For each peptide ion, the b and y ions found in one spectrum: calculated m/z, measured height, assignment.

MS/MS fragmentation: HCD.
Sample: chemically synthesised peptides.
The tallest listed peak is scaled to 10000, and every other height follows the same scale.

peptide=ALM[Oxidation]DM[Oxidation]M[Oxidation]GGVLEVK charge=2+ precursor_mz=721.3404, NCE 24
147.113:2100[y1]  185.128:900[b2]  246.181:4199[y2]  332.164:1000[b3]  375.224:3101[y3]
447.191:700[b4]  488.308:2500[y4]  498.249:200[y9++]  555.762:200[y10++]  587.376:400[y5]
594.226:600[b5]  629.280:10000[y11++]  644.398:600[y6]  685.822:1600[y12++]  701.419:1899[y7]
741.262:600[b6]  798.283:200[b7]  848.455:1200[y8]  855.305:200[b8]  954.373:1400[b9]
995.490:1000[y9]  1067.457:1200[b10]  1110.517:3101[y10]  1196.500:1300[b11]  1257.552:900[y11]
1295.568:700[b12]

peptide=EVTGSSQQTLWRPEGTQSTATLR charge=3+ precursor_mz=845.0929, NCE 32
175.119:1111[y1]  229.118:2964[b2]  330.166:370[b3]  648.367:741[y6]  658.849:4443[y12++]
751.889:5186[y13++]  808.431:3333[y14++]  858.955:5557[y15++]  922.984:5928[y16++]  934.495:1482[y9]
987.014:3704[y17++]  1030.530:5557[y18++]  1063.538:741[y10]  1074.046:3333[y19++]  1102.556:5928[y20++]
1153.080:10000[y21++]  1160.591:2964[y11]

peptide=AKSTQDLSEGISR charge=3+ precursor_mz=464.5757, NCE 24
175.119:862[y1]  200.139:1207[b2]  258.642:172[b5++]  262.151:2069[y2]  316.156:1724[b6++]
324.669:1035[y6++]  372.698:517[b7++]  375.235:1207[y3]  416.214:1207[b8++]  432.257:10000[y4]
516.278:517[b5]  561.299:5864[y5]  631.305:7070[b6]  648.331:9653[y6]  744.389:2069[b7]
761.415:345[y7]  831.421:690[b8]  876.442:345[y8]  1017.485:345[b10]

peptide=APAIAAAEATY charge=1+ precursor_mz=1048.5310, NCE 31
169.097:5801[b2]  182.081:300[y1]  240.134:7998[b3]  283.129:700[y2]  353.218:10000[b4]
354.166:200[y3]  424.255:9800[b5]  495.293:8901[b6]  566.330:3999[b7]  695.372:4600[b8]
766.409:1300[b9]  867.457:200[b10]